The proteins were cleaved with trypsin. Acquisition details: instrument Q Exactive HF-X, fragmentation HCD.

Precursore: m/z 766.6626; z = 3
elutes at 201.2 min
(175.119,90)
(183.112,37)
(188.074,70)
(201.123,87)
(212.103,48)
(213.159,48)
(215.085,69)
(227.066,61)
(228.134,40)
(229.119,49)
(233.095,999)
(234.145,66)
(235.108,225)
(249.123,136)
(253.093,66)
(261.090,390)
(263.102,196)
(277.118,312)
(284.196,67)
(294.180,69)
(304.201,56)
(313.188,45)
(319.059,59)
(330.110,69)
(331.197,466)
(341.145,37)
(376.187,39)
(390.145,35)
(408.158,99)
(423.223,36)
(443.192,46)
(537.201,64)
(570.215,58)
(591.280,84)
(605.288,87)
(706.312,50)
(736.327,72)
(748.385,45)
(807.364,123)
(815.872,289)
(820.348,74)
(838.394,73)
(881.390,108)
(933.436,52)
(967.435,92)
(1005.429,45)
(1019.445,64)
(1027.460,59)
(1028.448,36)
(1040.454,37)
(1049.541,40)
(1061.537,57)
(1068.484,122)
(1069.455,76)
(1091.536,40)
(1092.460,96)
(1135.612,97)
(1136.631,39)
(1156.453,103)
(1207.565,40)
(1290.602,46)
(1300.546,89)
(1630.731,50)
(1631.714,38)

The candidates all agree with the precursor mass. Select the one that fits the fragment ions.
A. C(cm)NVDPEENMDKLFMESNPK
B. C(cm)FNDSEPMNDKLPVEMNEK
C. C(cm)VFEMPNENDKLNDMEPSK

C(cm)VFEMPNENDKLNDMEPSK, choice C. b and y ion matches: 0 for A, 0 for B and 15 for C.

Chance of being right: 0.99
Annotated peaks:
233.10  a2+
331.20  y3+
261.09  b2+
277.12  FE internal
815.87  y14++
249.12  FE-CO internal
807.36  y14-NH3++
881.39  y15++
408.16  b3+
591.28  y5+
820.35  y7+
234.15  y2+
537.20  b4+
1019.45  y17++
570.22  PNEND internal
1061.54  y9+
933.44  y8+
1630.73  y14+
706.31  y6+
212.10  PN internal
1290.60  y11+
313.19  y3-H2O+
228.13  LN internal
376.19  VFE internal
341.15  PNE internal
390.15  b3-H2O+